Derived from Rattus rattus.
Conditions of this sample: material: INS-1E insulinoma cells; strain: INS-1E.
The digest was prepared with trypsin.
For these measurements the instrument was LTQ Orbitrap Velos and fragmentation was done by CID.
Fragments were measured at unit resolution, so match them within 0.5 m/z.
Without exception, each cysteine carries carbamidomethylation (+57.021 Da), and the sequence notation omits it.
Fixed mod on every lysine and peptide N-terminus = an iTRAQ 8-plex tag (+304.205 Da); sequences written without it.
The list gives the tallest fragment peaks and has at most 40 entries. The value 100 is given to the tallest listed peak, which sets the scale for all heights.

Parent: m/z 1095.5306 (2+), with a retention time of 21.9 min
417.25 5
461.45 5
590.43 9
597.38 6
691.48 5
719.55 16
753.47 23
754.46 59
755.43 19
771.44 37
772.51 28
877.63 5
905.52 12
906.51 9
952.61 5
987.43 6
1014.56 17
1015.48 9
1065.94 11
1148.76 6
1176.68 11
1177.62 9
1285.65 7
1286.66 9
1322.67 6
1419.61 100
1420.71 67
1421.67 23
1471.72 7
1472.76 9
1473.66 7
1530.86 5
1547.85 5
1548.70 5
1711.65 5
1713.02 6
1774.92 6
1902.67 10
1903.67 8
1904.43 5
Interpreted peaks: 417.25 [y3 +ELR] | 771.44 [y6 +QPE] | 1014.56 [y9 +AGD] | 1285.65 [y12 +AAE] | 1471.72 [y14 +GE] | 461.45 [b1 +R] | 590.43 [b2 +E] | 719.55 [b3 +E] | 905.52 [b5 +GE] | 1176.68 [b8 +AAE] | 1419.61 [b11 +AGD] | 1547.85 [b12 +Q] | 753.47 [y6-H2O] | 754.46 [y6-NH3] | 1711.65 [y16-H2O] | 1286.66 [b10-H2O] | 1530.86 [b12-NH3] | 691.48 [a3] | 877.63 [a5] | 1148.76 [a8] | 755.43 [y6-NH3 isotope] | 906.51 [b5 isotope] | 1015.48 [y9 isotope] | 1177.62 [b8 isotope] | 1420.71 [b11 isotope] | 1548.70 [b12 isotope]
Best candidate: REEGEAAEAGDQPEELR - 99%
Elemental formula: C82[13C]7H144N27[15N]O36; Matched intensity: 78%; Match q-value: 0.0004; From protein: Tyrosine-protein phosphatase non-receptor type 23 (Ptpn23, O88902); Location: 558-574; Order taken from the database: G4-E5, A6-E8, A9-D11, P13-E14, E15-R17